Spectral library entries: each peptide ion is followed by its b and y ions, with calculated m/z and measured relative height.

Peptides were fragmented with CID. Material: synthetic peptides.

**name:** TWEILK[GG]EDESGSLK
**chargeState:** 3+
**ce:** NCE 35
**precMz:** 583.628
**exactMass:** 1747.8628
m/z          Intensity    Annotation
======================================
731.375      100          y12++
553.770      35           y9++
288.134      31           b2+
610.312      31           y10++
260.197      18           y2+
666.854      16           y11++
735.352      14           y7+
864.395      14           y8+
565.280      12           b8++
417.177      11           b3+
491.282      9            y5+
530.261      9            b4+
643.345      9            b5+
824.415      9            y13++
620.325      8            y6+
404.250      4            y4+
443.245      3            b6++
507.766      3            b7++
629.801      2            b9++
801.886      2            b13++
885.483      2            b6+
347.229      1            y3+
432.701      1            y8++
673.317      1            b10++
745.344      1            b12++
1106.532     1            y9+

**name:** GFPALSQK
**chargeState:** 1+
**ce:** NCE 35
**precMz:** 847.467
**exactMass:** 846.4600
m/z          Intensity    Annotation
======================================
643.377      100          y6+
362.203      17           y3+
486.271      11           b5+
475.287      9            y4+
573.303      9            b6+
701.362      9            b7+
373.187      4            b4+
275.171      2            y2+
546.325      2            y5+

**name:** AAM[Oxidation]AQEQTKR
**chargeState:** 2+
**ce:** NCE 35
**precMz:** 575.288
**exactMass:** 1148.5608
m/z          Intensity    Annotation
======================================
504.251      100          y8++
860.458      50           y7+
661.363      38           y5+
789.421      38           y6+
404.262      25           y3+
532.320      25           y4+
539.769      25           y9++
290.117      12           b3+

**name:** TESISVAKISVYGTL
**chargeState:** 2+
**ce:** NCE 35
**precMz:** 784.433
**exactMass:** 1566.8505
m/z          Intensity    Annotation
======================================
1115.631     100          b11+
951.551      78           y9+
752.419      65           y7+
1016.562     53           b10+
718.885      48           b14++
929.530      40           b9+
1278.694     40           b12+
1137.651     37           y11+
453.234      32           y4+
639.335      30           y6+
880.514      28           y8+
1050.619     25           y10+
688.351      23           b7+
552.303      20           y5+
625.871      14           y12++
1335.715     13           b13+
617.314      12           b6+
816.446      11           b8+
669.387      10           y13++
290.171      9            y3+
1337.767     9            y13+
518.246      8            b5+
668.361      8            b13++
558.319      6            b11++
639.851      5            b12++
508.785      4            b10++
525.813      4            y10++
233.150      3            y2+
431.214      3            b4+
476.279      3            y9++
231.098      2            b2+
318.130      2            b3+
569.329      2            y11++
1250.735     2            y12+

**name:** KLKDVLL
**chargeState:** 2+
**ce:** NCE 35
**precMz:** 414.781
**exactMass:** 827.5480
m/z          Intensity    Annotation
======================================
349.234      100          b6++
697.461      69           b6+
700.460      35           y6+
584.377      22           b5+
132.102      19           y1+
245.186      16           y2+
587.376      14           y5+
485.308      13           b4+
370.281      7            b3+
242.186      6            b2+
344.254      6            y3+

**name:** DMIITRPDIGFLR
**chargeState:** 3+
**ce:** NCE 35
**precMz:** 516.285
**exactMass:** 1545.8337
m/z          Intensity    Annotation
======================================
594.348      100          y10++
650.890      78           y11++
537.806      32           y9++
247.075      14           b2+
360.159      14           b3+
487.283      6            y8++
473.243      5            b4+
365.699      4            b6++
817.457      4            y7+
360.706      2            y6++
409.232      1            y7++
574.291      1            b5+

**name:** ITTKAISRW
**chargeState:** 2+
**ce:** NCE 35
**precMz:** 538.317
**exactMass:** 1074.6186
m/z          Intensity    Annotation
======================================
632.352      100          y5+
436.272      67           b8++
431.251      52           y7++
561.314      45           y4+
871.536      44           b8+
481.775      40           y8++
205.097      37           y1+
515.319      37           b5+
448.230      28           y3+
861.494      23           y7+
760.446      19           y6+
380.727      16           y6++
444.282      11           b4+
361.198      9            y2+
628.403      8            b6+
215.139      7            b2+
316.187      5            b3+
358.221      5            b7++
258.163      3            b5++
314.705      3            b6++
715.435      3            b7+
962.542      3            y8+

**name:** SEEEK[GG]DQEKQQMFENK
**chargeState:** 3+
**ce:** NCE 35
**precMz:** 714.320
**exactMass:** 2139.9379
m/z          Intensity    Annotation
======================================
962.939      100          y14++
898.418      69           y13++
833.896      40           y12++
668.307      27           y5+
655.314      24           y10++
537.267      21           y4+
526.763      20           y8++
673.297      20           b10++
924.424      18           y7+
940.902      18           b14++
796.366      16           y6+
832.332      14           b6+
261.156      13           y2+
737.326      13           b11++
876.381      13           b13++
997.923      12           b15++
802.846      11           b12++
217.082      9            b2+
591.285      8            y9++
1089.433     8            b8+
390.198      6            y3+
346.124      5            b3+
475.167      5            b4+
960.391      4            b7+
609.268      3            b9++
1052.519     3            y8+
1217.528     3            b9+
462.716      2            y7++
1027.460     2            y15++
1309.620     2            y10+
717.305      1            b5+
1181.562     1            y9+

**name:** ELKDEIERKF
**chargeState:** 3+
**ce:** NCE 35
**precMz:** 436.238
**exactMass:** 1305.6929
m/z          Intensity    Annotation
======================================
346.708      100          y5++
571.314      70           b9++
411.229      60           y6++
468.743      40           y7++
225.645      30           y3++
166.086      20           y1+
579.325      20           y4+

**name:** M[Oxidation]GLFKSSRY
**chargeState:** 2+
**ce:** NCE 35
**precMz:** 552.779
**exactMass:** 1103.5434
m/z          Intensity    Annotation
======================================
512.246      100          y4+
787.410      67           y6+
462.242      56           b8++
640.341      44           y5+
318.148      37           b3+
425.214      33           y3+
450.751      15           y7++
182.081      11           y1+
205.064      11           b2+
465.217      11           b4+
479.261      11           y8++
923.477      11           b8+
338.182      7            y2+
394.208      7            y6++
680.344      7            b6+
900.494      4            y7+

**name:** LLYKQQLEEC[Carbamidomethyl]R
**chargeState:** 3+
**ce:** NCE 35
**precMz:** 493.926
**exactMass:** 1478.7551
m/z          Intensity    Annotation
======================================
627.301      100          y9++
227.175      8            b2+
683.843      8            y10++
593.235      6            y4+
444.271      5            b7++
464.192      3            y3+
387.729      2            b6++
545.769      2            y8++
774.451      2            b6+
508.792      1            b8++
706.319      1            y5+

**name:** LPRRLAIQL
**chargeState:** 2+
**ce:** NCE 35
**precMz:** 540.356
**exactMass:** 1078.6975
m/z          Intensity    Annotation
======================================
483.814      100          y8++
474.809      19           b8++
523.346      8            b4+
410.779      7            b7++
435.288      5            y7++
354.237      3            b6++
260.160      2            y2+
444.282      2            y4+
713.467      2            y6+
948.610      1            b8+

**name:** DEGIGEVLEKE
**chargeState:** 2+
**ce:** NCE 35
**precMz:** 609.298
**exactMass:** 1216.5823
m/z          Intensity    Annotation
======================================
803.415      100          y7+
535.772      46           b10++
942.441      46           b9+
973.520      31           y9+
1070.536     29           b10+
276.155      24           y2+
518.282      24           y4+
302.098      23           b3+
415.182      20           b4+
813.399      19           b8+
405.198      18           y3+
700.315      16           b7+
245.077      14           b2+
601.246      12           b6+
746.393      12           y6+
617.350      11           y5+
472.204      8            b5+
487.264      7            y9++
916.499      7            y8+
551.785      5            y10++
458.753      2            y8++
373.700      1            y6++
1102.563     1            y10+

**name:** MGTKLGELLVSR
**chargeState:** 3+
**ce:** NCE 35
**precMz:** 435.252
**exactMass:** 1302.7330
m/z          Intensity    Annotation
======================================
586.854      100          y11++
587.388      77           y5+
361.219      65           y3+
474.303      29           y4+
472.268      21           b9++
558.343      21           y10++
415.726      19           b8++
262.151      17           y2+
830.444      16           b8+
717.360      10           b7+
237.655      9            y4++
294.197      5            y5++
507.819      4            y9++
521.802      4            b10++
189.069      3            b2+
359.184      3            b7++
418.212      3            b4+
175.119      2            y1+
181.113      2            y3++
294.662      2            b6++
531.296      2            b5+
943.528      2            b9+
773.452      1            y7+